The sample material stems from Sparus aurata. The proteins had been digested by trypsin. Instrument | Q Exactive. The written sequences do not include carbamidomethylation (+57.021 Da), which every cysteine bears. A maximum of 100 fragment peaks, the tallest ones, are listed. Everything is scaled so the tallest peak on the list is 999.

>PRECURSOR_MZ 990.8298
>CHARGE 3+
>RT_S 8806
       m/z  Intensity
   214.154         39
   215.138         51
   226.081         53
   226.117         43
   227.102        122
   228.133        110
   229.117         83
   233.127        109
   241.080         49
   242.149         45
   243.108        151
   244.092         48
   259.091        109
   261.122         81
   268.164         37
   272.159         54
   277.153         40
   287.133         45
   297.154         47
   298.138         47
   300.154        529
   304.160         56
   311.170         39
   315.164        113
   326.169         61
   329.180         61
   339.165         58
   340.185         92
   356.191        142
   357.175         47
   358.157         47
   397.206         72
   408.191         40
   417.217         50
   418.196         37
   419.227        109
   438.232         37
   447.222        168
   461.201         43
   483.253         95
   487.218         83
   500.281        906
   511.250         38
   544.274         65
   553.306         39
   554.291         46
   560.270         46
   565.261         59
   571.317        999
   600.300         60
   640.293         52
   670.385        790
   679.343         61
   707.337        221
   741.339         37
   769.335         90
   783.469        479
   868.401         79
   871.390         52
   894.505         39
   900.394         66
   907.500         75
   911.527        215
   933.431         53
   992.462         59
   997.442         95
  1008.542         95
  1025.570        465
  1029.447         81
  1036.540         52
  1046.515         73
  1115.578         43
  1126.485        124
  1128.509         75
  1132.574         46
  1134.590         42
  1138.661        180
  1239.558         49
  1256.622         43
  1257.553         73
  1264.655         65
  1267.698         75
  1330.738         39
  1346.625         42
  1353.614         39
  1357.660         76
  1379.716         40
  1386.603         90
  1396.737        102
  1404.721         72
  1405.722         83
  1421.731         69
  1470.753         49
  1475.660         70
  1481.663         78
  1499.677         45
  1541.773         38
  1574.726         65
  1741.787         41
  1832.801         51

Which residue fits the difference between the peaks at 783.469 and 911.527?
Delta = 128.058; match: glutamine (Q) (residue mass 128.059).

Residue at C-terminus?
R (arginine).

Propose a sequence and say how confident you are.
AEVFPYPEIGNEEVEEINQLVAPVER (prob. 0.99)

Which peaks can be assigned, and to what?
* 304.160 = y2
* 500.281 = y4
* 571.317 = y5
* 670.385 = y6
* 783.469 = y7
* 911.527 = y8
* 1025.570 = y9
* 1138.661 = y10
* 1267.698 = y11
* 1396.737 = y12
* 1132.574 = y20(2+)
* 300.154 = b3
* 447.222 = b4
* 544.274 = b5
* 707.337 = b6
* 933.431 = b8
* 1046.515 = b9
* 1346.625 = b12
* 1475.660 = b13
* 1574.726 = b14
* 1832.801 = b16
* 287.133 = y2-NH3
* 483.253 = y4-NH3
* 553.306 = y5-H2O
* 554.291 = y5-NH3
* 894.505 = y8-NH3
* 1008.542 = y9-NH3
* 1379.716 = y12-NH3
* 272.159 = a3
* 419.227 = a4
* 679.343 = a6
* 214.154 = QL-CO internal
* 226.081 = NE-H2O internal
* 227.102 = PE internal
* 228.133 = IN internal
* 229.117 = EV internal
* 233.127 = PY-CO internal
* 241.080 = EE-H2O internal
* 242.149 = QL internal
* 243.108 = NQ internal
* 244.092 = NE internal
* 259.091 = EE internal
* 261.122 = PY internal
* 268.164 = VAP internal
* 326.169 = PVE internal
* 339.165 = EIN-H2O internal
* 340.185 = PEI internal
* 356.191 = INQ internal
* 357.175 = EIN internal
* 358.157 = EEV internal
* 397.206 = PEIG internal
* 408.191 = FPY internal
* 487.218 = PYPE internal
* 511.250 = PEIGN internal
* 600.300 = PYPEI internal
* 640.293 = PEIGNE internal

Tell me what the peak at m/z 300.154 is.
Peak at m/z 300.154, assigned b3: the first 3 residues (AEV), charge 1+.

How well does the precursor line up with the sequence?
Calculation gives m/z 990.8292, hence an error of +0.6 ppm.